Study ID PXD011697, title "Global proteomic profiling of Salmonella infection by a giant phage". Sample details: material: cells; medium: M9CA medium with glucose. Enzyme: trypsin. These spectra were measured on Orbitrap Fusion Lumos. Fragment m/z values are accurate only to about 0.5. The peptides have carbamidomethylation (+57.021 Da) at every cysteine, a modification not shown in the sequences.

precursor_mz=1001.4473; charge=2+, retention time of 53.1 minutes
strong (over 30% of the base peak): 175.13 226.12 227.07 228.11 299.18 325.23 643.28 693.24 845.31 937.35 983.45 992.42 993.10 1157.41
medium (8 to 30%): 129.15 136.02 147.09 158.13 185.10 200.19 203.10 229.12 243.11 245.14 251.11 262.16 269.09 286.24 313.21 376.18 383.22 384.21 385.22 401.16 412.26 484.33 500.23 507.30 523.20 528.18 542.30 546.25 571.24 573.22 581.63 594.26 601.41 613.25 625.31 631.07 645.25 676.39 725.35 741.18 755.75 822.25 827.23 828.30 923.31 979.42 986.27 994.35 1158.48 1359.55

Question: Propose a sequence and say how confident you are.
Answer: (ac)-SRIEDSDYATEVSNMSR 90%

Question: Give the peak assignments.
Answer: 175.13 -> y1+ | 262.16 -> y2+ | 507.30 -> y4+ | 594.26 -> y5+ | 693.24 -> y6+ | 822.25 -> y7+ | 923.31 -> y8+ | 994.35 -> y9+ | 1157.41 -> y10+ | 1359.55 -> y12+ | 937.35 -> y16++ | 286.24 -> b2+ | 528.18 -> b4+ | 643.28 -> b5+ | 845.31 -> b7+ | 158.13 -> y1-NH3+ | 245.14 -> y2-NH3+ | 376.18 -> y3-NH3+ | 269.09 -> b2-NH3+ | 625.31 -> b5-H2O+ | 827.23 -> b7-H2O+ | 500.23 -> a4+ | 992.42 -> prec-H2O++ | 136.02 -> Imm-Y | 1158.48 -> y10+ isotope